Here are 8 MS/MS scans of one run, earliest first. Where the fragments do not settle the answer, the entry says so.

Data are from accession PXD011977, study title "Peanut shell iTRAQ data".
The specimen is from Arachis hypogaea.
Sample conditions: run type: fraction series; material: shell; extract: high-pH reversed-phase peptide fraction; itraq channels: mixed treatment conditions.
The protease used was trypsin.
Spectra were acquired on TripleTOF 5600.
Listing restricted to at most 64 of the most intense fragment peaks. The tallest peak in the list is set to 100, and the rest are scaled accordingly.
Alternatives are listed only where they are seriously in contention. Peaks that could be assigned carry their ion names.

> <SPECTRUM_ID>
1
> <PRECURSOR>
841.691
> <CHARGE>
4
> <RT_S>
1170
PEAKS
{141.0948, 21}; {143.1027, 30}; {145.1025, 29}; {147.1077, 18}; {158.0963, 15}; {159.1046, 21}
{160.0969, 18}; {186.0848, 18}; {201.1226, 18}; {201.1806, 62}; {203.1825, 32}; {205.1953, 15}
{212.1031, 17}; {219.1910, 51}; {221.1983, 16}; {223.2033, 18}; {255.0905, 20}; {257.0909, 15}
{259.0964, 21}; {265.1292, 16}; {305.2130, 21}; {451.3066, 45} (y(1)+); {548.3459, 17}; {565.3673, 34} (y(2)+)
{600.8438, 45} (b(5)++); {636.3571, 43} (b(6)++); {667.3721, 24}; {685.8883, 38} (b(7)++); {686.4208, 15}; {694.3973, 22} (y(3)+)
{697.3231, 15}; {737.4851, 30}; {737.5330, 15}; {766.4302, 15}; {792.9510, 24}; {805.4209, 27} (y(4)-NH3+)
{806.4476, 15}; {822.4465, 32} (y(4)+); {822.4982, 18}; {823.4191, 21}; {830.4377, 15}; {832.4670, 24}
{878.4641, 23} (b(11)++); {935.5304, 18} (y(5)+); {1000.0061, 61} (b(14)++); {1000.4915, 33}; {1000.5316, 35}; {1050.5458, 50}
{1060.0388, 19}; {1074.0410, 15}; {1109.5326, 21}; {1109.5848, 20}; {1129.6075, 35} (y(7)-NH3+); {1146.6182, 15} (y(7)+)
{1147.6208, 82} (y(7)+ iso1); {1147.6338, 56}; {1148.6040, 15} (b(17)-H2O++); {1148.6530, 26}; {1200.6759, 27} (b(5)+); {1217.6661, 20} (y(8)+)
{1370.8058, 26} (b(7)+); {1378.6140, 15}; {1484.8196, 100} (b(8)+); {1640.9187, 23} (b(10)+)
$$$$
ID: [iTRAQ8plex]-K[iTRAQ8plex]YGQDAVNVGDEGGFAPNIQENK[iTRAQ8plex] selected as M+1
Reliability: 45%
Lower-ranked matches: [iTRAQ8plex]-K[iTRAQ8plex]YGQDAVNVGDEGGFAPN[Deamidated]IQENK[iTRAQ8plex] (confidence 30%)

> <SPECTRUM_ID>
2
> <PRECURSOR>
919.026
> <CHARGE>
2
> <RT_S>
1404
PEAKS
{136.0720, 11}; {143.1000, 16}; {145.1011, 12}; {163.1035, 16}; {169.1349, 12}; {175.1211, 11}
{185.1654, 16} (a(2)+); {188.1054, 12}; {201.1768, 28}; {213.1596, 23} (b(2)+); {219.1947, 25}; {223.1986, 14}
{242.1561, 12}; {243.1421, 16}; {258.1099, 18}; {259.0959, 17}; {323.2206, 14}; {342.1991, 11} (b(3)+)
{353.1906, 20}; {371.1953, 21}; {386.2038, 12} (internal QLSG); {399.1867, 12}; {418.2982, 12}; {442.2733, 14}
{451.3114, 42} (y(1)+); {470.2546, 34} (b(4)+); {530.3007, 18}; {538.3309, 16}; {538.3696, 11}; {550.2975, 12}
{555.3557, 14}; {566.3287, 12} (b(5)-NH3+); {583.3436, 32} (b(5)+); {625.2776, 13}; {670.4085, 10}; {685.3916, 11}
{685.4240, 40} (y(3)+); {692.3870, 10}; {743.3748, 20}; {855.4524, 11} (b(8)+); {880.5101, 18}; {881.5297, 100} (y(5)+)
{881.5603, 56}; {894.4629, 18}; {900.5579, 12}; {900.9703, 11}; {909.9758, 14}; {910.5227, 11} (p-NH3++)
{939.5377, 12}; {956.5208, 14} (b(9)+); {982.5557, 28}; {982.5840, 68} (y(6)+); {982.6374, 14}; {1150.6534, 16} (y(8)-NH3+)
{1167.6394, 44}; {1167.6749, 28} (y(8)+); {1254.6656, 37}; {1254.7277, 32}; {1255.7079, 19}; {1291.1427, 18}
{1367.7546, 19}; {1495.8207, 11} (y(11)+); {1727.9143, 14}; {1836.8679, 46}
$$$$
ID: VLEQLSGQTPVFSK[iTRAQ8plex]
Reliability: 99%
Modified residues: an iTRAQ 8-plex tag on K14

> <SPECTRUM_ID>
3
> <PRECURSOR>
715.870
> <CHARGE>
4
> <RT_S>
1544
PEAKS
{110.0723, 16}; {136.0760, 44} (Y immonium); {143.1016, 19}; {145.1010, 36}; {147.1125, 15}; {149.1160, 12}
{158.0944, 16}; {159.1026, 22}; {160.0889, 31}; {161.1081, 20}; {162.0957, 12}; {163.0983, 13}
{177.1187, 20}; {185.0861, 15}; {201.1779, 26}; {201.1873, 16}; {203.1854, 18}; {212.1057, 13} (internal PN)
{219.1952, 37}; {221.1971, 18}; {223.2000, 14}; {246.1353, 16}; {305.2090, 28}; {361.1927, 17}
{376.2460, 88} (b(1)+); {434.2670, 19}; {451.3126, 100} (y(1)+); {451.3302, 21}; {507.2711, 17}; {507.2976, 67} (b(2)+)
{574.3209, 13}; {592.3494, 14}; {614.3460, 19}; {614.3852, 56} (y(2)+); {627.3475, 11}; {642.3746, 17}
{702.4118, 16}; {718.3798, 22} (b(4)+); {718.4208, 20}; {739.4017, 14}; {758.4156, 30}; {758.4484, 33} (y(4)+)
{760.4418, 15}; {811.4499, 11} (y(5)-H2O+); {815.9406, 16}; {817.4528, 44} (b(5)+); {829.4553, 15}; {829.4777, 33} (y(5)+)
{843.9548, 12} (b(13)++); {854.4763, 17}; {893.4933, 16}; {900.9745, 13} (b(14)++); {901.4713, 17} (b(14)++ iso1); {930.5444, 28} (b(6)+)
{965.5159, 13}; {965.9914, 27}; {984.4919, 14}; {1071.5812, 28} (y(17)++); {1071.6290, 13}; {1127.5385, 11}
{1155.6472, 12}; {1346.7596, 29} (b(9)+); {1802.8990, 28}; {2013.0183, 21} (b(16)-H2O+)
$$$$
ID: [iTRAQ8plex]-AMPNVLM[Oxidation]LRPADGNETAGSYK[iTRAQ8plex] selected as M+1
Reliability: 50%
Lower-ranked matches: [iTRAQ8plex]-AMPNVLM[Oxidation]LRPADGN[Deamidated]ETAGSYK[iTRAQ8plex] (confidence 50%)
Deamidation and a 13C precursor both add about 1 Da.

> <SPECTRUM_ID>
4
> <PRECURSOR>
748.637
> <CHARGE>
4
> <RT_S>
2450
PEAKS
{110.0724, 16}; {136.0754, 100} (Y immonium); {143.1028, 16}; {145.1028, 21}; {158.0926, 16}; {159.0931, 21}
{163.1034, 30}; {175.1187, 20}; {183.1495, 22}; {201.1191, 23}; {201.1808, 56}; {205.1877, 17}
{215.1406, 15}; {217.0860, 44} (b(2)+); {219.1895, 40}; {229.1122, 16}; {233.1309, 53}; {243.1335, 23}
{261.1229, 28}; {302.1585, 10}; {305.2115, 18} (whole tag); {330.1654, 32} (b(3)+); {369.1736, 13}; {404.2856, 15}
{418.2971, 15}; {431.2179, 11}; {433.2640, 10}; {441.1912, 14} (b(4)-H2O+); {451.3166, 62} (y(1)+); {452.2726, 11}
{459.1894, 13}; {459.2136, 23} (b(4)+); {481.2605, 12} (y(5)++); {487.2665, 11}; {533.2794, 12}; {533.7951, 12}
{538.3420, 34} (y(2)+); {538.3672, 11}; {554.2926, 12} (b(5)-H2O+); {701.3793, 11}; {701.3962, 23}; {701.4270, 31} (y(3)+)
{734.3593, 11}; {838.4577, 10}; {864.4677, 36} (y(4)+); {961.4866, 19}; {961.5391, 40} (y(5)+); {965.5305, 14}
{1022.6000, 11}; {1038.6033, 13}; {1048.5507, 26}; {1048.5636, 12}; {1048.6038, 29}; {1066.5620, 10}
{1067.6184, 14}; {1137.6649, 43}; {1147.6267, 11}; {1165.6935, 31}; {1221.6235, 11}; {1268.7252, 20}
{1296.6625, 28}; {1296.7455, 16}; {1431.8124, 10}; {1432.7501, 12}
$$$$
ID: TDLEIPIAIRPTSETVMYPYYSK[iTRAQ8plex]
Reliability: 90%
Modified residues: an iTRAQ 8-plex tag on K23

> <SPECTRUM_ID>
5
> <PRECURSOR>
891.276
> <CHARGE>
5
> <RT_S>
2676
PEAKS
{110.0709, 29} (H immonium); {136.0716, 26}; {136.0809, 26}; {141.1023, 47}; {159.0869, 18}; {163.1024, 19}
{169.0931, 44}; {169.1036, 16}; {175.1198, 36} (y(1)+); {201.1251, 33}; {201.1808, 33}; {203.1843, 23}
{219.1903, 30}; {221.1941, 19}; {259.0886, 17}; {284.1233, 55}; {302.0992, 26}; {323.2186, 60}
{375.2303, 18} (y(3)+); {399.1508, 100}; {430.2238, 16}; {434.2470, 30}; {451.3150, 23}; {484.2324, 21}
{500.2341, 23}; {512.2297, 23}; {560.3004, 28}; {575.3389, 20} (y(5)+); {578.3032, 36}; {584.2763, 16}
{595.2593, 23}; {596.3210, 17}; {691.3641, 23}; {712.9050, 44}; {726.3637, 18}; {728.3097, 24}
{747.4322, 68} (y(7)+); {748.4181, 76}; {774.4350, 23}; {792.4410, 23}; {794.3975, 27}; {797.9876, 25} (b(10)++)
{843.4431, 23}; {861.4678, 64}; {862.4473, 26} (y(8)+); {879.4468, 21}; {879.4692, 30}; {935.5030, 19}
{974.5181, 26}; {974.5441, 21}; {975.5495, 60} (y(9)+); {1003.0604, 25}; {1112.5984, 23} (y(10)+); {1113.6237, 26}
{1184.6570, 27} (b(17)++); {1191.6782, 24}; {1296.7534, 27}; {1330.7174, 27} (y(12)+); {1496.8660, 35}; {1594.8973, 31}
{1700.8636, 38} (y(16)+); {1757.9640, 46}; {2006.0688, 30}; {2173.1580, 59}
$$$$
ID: [iTRAQ8plex]-K[iTRAQ8plex]GSITSVQ[Deamidated]AIYVPADDLTDPAPATTFAHLDATTVLSR
Reliability: 60%
Lower-ranked matches: [iTRAQ8plex]-K[iTRAQ8plex]GSITSVQAIYVPADDLTDPAPATTFAHLDATTVLSR selected as M+1 (confidence 20%)
Deamidation and a 13C precursor both add about 1 Da.

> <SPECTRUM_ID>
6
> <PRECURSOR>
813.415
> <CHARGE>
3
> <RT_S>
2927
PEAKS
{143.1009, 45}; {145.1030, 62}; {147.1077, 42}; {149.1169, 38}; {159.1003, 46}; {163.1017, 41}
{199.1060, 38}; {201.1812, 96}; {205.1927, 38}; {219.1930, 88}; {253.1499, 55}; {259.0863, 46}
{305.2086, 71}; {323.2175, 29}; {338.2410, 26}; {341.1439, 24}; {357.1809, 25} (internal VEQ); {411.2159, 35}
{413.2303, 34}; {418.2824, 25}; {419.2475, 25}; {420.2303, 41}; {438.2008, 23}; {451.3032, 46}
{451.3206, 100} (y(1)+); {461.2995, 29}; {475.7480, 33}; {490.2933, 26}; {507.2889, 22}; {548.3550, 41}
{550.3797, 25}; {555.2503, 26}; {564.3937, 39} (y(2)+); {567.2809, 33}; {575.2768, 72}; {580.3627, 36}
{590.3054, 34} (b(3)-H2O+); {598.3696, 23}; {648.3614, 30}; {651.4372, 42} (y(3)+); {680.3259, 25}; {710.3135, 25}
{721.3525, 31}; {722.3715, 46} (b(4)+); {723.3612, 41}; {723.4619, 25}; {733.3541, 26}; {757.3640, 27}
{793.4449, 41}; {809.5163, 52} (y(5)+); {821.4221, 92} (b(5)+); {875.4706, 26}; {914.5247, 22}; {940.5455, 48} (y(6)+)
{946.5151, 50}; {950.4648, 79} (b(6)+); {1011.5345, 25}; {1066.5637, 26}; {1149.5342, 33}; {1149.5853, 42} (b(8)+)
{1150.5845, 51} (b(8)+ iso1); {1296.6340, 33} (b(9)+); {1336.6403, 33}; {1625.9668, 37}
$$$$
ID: [iTRAQ8plex]-DSTNVEQAFMAMSASIK[iTRAQ8plex]
Reliability: 75%
Lower-ranked matches: [iTRAQ8plex]-DSTNVEQAFMAM[Oxidation]SAAIK[iTRAQ8plex] (confidence 20%)
More than one peptide fits the precursor and some of the fragments.

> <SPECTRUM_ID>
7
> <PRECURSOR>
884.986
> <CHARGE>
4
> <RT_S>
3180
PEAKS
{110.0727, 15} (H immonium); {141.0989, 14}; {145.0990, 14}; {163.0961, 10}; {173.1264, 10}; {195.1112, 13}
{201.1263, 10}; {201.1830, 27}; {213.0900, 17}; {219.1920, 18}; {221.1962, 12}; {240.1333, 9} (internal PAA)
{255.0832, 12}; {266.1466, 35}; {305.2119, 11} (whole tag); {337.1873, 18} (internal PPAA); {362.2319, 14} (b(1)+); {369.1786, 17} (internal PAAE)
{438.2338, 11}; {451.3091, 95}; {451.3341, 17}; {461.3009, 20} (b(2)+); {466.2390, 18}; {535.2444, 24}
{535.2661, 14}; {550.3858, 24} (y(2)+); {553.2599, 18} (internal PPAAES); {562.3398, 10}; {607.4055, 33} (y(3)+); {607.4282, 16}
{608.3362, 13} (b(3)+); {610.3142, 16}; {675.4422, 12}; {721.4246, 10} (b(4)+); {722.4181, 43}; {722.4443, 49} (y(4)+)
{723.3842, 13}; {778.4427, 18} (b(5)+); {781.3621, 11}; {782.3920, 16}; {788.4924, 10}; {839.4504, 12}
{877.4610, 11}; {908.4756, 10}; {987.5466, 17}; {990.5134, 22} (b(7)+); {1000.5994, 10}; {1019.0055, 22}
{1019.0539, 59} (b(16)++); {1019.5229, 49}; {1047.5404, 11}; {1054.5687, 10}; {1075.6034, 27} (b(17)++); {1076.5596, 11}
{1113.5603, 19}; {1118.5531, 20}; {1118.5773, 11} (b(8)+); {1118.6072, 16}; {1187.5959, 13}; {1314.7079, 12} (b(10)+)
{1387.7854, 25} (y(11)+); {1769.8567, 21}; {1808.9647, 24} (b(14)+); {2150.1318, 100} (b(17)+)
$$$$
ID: [iTRAQ8plex]-GVM[Oxidation]LGPDQPVILHMLDIPPAAESLN[Deamidated]GVK[iTRAQ8plex]
Reliability: 98%
Modified residues: an iTRAQ 8-plex tag on the N-terminus, oxidation on M3, deamidation on N25 and an iTRAQ 8-plex tag on K28

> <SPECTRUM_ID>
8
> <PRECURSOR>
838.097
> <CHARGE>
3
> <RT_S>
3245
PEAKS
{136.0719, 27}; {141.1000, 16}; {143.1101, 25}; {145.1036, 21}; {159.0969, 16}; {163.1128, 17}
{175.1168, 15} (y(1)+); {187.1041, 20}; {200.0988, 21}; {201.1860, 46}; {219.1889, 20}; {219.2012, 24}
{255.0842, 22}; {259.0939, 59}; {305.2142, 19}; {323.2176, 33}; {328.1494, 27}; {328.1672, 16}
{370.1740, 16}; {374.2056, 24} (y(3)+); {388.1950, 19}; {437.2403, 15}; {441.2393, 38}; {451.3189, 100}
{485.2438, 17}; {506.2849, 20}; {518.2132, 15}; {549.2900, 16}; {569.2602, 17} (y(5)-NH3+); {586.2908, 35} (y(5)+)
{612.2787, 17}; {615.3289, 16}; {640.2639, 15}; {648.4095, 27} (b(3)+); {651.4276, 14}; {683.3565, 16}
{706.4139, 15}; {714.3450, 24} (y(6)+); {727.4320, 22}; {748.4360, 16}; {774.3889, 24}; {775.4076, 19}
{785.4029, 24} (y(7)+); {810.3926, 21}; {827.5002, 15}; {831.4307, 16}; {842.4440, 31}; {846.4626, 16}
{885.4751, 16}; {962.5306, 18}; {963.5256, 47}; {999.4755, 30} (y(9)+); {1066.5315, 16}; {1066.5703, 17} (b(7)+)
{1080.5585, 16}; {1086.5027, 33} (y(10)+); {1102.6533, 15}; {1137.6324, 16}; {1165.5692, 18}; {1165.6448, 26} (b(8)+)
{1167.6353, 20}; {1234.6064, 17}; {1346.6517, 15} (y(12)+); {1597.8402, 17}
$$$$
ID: [iTRAQ8plex]-MLVGM[Oxidation]VDVIFSDVAQPDQAR selected as M+1
Reliability: 60%
Lower-ranked matches: [iTRAQ8plex]-M[Oxidation]LVGMVDVIFSDVAQPDQAR selected as M+1 (confidence 15%)
These differ only in where the modification sits.